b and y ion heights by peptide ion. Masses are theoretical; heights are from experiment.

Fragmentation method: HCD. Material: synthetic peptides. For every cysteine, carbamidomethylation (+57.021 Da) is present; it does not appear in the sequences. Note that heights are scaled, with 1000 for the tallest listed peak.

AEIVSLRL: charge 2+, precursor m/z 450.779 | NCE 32
m/z 132.10 i 20 ann y1, m/z 201.09 i 560 ann b2, m/z 288.20 i 40 ann y2, m/z 294.20 i 10 ann y5^2, m/z 314.17 i 100 ann b3, m/z 401.29 i 70 ann y3, m/z 488.32 i 770 ann y4, m/z 587.39 i 1000 ann y5, m/z 700.47 i 700 ann y6, m/z 829.51 i 30 ann y7

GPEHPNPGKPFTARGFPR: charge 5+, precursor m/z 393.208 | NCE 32
m/z 155.08 i 70 ann b2, m/z 175.12 i 70 ann y1, m/z 272.17 i 30 ann y2, m/z 350.19 i 110 ann y9^3, m/z 352.20 i 30 ann y6^2, m/z 365.17 i 20 ann b7^2, m/z 392.89 i 20 ann y10^3, m/z 402.73 i 140 ann y7^2, m/z 421.18 i 20 ann b4, m/z 444.25 i 220 ann y12^3,
m/z 476.26 i 260 ann y4, m/z 482.27 i 30 ann y13^3, m/z 514.62 i 30 ann y14^3, m/z 524.79 i 1000 ann y9^2, m/z 560.30 i 10 ann y15^3, m/z 588.84 i 60 ann y10^2, m/z 617.35 i 200 ann y11^2, m/z 632.28 i 20 ann b6, m/z 665.87 i 220 ann y12^2, m/z 722.89 i 20 ann y13^2,
m/z 771.42 i 20 ann y14^2

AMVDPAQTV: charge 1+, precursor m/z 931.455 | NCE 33
m/z 118.09 i 234 ann y1, m/z 203.08 i 851 ann b2, m/z 219.13 i 106 ann y2, m/z 302.15 i 149 ann b3, m/z 347.19 i 277 ann y3, m/z 417.18 i 426 ann b4, m/z 418.23 i 43 ann y4, m/z 514.23 i 234 ann b5, m/z 515.28 i 1000 ann y5, m/z 585.27 i 298 ann b6,
m/z 630.31 i 85 ann y6, m/z 713.33 i 128 ann b7, m/z 814.38 i 85 ann b8

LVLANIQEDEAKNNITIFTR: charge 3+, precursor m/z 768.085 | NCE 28
m/z 175.12 i 113 ann y1, m/z 213.16 i 642 ann b2, m/z 326.24 i 189 ann b3, m/z 397.28 i 38 ann b4, m/z 423.24 i 132 ann y3, m/z 536.32 i 38 ann y4, m/z 553.82 i 19 ann y9^2, m/z 624.41 i 19 ann b6, m/z 637.37 i 302 ann y5, m/z 711.37 i 170 ann y12^2,
m/z 775.89 i 132 ann y13^2, m/z 839.92 i 415 ann y14^2, m/z 864.49 i 38 ann y7, m/z 896.47 i 208 ann y15^2, m/z 953.49 i 566 ann y16^2, m/z 978.54 i 170 ann y8, m/z 989.01 i 566 ann y17^2, m/z 1045.55 i 1000 ann y18^2, m/z 1095.08 i 76 ann y19^2, m/z 1177.67 i 38 ann y10,
m/z 1421.74 i 38 ann y12

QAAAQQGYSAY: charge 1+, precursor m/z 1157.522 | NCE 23
m/z 200.10 i 20 ann b2, m/z 271.14 i 50 ann b3, m/z 342.18 i 80 ann b4, m/z 470.24 i 270 ann b5, m/z 503.21 i 20 ann y4, m/z 560.24 i 40 ann y5, m/z 598.29 i 500 ann b6, m/z 655.32 i 220 ann b7, m/z 688.29 i 690 ann y6, m/z 816.35 i 390 ann y7,
m/z 818.38 i 880 ann b8, m/z 887.39 i 460 ann y8, m/z 905.41 i 530 ann b9, m/z 958.43 i 730 ann y9, m/z 976.45 i 1000 ann b10, m/z 1029.46 i 30 ann y10

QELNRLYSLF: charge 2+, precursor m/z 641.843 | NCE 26
m/z 166.09 i 1000 ann y1, m/z 258.11 i 300 ann b2, m/z 279.17 i 570 ann y2, m/z 321.17 i 10 ann b5^2, m/z 366.20 i 180 ann y3, m/z 371.19 i 100 ann b3, m/z 377.71 i 40 ann b6^2, m/z 459.25 i 130 ann b7^2, m/z 485.24 i 290 ann b4, m/z 502.76 i 660 ann b8^2,
m/z 529.27 i 120 ann y4, m/z 559.30 i 270 ann b9^2, m/z 642.35 i 650 ann y5, m/z 754.42 i 250 ann b6, m/z 798.45 i 100 ann y6, m/z 912.49 i 310 ann y7, m/z 917.48 i 660 ann b7, m/z 1004.52 i 770 ann b8, m/z 1025.58 i 660 ann y8, m/z 1117.60 i 400 ann b9,
m/z 1154.62 i 100 ann y9

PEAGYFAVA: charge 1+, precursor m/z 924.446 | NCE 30
m/z 227.10 i 870 ann b2, m/z 298.14 i 1000 ann b3, m/z 355.16 i 560 ann b4, m/z 518.22 i 780 ann b5, m/z 665.29 i 550 ann b6, m/z 736.33 i 690 ann b7, m/z 835.40 i 190 ann b8

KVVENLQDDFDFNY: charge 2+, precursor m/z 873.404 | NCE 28
m/z 182.08 i 260 ann y1, m/z 228.17 i 110 ann b2, m/z 296.12 i 1000 ann y2, m/z 327.24 i 420 ann b3, m/z 443.19 i 160 ann y3, m/z 456.28 i 240 ann b4, m/z 521.26 i 180 ann b9^2, m/z 570.32 i 140 ann b5, m/z 652.31 i 400 ann b11^2, m/z 683.41 i 490 ann b6,
m/z 725.85 i 90 ann b12^2, m/z 782.87 i 80 ann b13^2, m/z 811.47 i 570 ann b7, m/z 926.49 i 340 ann b8, m/z 1041.52 i 620 ann b9, m/z 1063.40 i 50 ann y8, m/z 1188.59 i 510 ann b10, m/z 1303.62 i 1000 ann b11, m/z 1450.68 i 380 ann b12

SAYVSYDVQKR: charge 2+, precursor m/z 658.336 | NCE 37
m/z 159.08 i 180 ann b2, m/z 175.12 i 310 ann y1, m/z 303.21 i 70 ann y2, m/z 322.14 i 560 ann b3, m/z 323.19 i 20 ann y5^2, m/z 404.72 i 50 ann y6^2, m/z 421.21 i 30 ann b4, m/z 431.27 i 90 ann y3, m/z 448.24 i 120 ann y7^2, m/z 497.77 i 50 ann y8^2,
m/z 530.34 i 490 ann y4, m/z 579.30 i 20 ann y9^2, m/z 645.37 i 220 ann y5, m/z 808.43 i 240 ann y6, m/z 895.46 i 1000 ann y7, m/z 994.53 i 320 ann y8, m/z 1157.59 i 90 ann y9

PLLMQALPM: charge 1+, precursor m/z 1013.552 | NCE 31
m/z 211.14 i 350 ann b2, m/z 247.11 i 140 ann y2, m/z 324.23 i 600 ann b3, m/z 360.20 i 30 ann y3, m/z 455.27 i 230 ann b4, m/z 583.33 i 330 ann b5, m/z 654.36 i 1000 ann b6, m/z 767.45 i 210 ann b7, m/z 864.50 i 10 ann b8